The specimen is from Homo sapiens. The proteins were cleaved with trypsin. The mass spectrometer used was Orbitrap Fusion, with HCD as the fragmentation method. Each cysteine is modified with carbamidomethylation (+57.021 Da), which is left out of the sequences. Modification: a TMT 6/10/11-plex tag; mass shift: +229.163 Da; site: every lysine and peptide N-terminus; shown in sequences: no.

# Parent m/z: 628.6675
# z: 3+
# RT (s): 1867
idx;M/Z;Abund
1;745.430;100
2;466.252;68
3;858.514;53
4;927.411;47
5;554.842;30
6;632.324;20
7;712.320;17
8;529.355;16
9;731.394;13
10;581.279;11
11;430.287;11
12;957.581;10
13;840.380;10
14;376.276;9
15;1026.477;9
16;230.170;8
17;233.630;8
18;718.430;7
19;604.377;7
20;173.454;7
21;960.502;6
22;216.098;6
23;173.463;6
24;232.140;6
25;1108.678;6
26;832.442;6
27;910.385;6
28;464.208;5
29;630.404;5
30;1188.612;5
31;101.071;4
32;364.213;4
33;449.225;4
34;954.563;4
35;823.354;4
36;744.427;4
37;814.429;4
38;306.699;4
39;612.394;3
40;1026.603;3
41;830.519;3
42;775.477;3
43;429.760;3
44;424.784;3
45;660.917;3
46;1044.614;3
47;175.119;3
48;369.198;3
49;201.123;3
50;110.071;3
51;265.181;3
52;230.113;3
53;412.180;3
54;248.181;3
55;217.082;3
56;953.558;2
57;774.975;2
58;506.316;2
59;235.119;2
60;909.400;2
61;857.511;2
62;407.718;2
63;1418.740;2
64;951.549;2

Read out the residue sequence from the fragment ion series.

A neutral mass of 1882.981 Da follows from the precursor at m/z 628.6675 with charge 3+.

y ions read from the C-terminal end; the starting point is water plus a proton (19.018):
y1 175.119: +156.101 = R
y2 232.140: +57.021 = G
y3 369.198: +137.058 = H
y4 466.252: +97.054 = P
y5 581.279: +115.027 = D
y6 712.320: +131.041 = M
y7 840.380: +128.060 = Q
y8 927.411: +87.031 = S
y9 1026.477: +99.066 = V
The last y ion falls 857.51 short of MH+, which corresponds to residues left unassigned

b ladder (N-terminus first), start = proton (1.007):
b2 430.287: +429.280 = a gap, perhaps L/I + S, or T + V, after taking off the terminal +229.16
b3 529.355: +99.068 = V
b4 630.404: +101.049 = T
b5 745.430: +115.026 = D
b6 858.514: +113.084 = L/I
b7 957.581: +99.067 = V
b8 1044.614: +87.033 = S
b 1418.740: +374.126 = residues left unassigned

From these steps alone: (429.280 Da)VTDLVSQMDPHGR. L = Leu or Ile.

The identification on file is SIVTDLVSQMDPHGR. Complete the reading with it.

[TMT6plex]-SI weighs 429.279, for the gap of 429.280.
Whole peptide: calculated 1882.977 Da, measured 1882.981.

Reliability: 99%
Ion assignments:
* 101.071 = Imm-Q
* 110.071 = Imm-H
* 175.119 = y1
* 201.123 = internal VT
* 216.098 = internal SQ
* 217.082 = internal TD
* 230.170 = intact tag
* 232.140 = y2
* 233.630 = y4++
* 235.119 = internal PH
* 369.198 = y3
* 412.180 = y7-NH3++
* 430.287 = b2
* 449.225 = y4-NH3
* 464.208 = y8++
* 466.252 = y4
* 529.355 = b3
* 581.279 = y5
* 612.394 = b4-H2O
* 630.404 = b4
* 712.320 = y6
* 745.430 = b5
* 823.354 = y7-NH3
* 830.519 = a6
* 840.380 = y7
* 858.514 = b6
* 909.400 = y8-H2O
* 910.385 = y8-NH3
* 927.411 = y8
* 957.581 = b7
* 1026.477 = y9
* 1026.603 = b8-H2O
* 1044.614 = b8
* 1418.740 = b11
Likely also present: TWDVTQLDIVPYKDK, charge 4, m/z 627.86; its peaks: y1 376.276, b3 632.324, b4 731.394, b5 832.442, b6 960.502, y5 1108.678, b8 1188.612